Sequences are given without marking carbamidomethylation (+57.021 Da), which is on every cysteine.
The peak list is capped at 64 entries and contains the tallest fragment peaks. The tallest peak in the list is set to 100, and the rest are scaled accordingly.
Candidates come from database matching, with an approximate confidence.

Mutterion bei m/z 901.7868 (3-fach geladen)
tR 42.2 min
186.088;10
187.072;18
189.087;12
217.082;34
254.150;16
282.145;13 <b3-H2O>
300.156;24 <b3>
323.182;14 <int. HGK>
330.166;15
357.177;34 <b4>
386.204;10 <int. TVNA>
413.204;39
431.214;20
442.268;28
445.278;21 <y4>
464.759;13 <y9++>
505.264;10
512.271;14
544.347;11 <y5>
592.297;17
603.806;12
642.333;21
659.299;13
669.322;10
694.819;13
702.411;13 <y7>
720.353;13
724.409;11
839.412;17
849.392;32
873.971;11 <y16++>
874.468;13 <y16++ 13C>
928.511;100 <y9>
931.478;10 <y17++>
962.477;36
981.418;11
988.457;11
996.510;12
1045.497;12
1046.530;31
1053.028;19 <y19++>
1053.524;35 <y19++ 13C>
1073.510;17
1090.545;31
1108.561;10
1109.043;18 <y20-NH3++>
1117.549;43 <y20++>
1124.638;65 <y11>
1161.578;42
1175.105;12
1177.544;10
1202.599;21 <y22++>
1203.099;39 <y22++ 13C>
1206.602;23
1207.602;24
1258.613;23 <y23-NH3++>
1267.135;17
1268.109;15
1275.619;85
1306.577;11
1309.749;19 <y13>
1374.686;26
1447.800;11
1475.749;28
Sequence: GIEGIENEDNWHGKPVPEGTVNAIK (prob. 99%)
Modified residues: none; Calculated mass: 2702.3300 Da; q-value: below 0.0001

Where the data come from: Digestion was done with trypsin. Fragmented by HCD.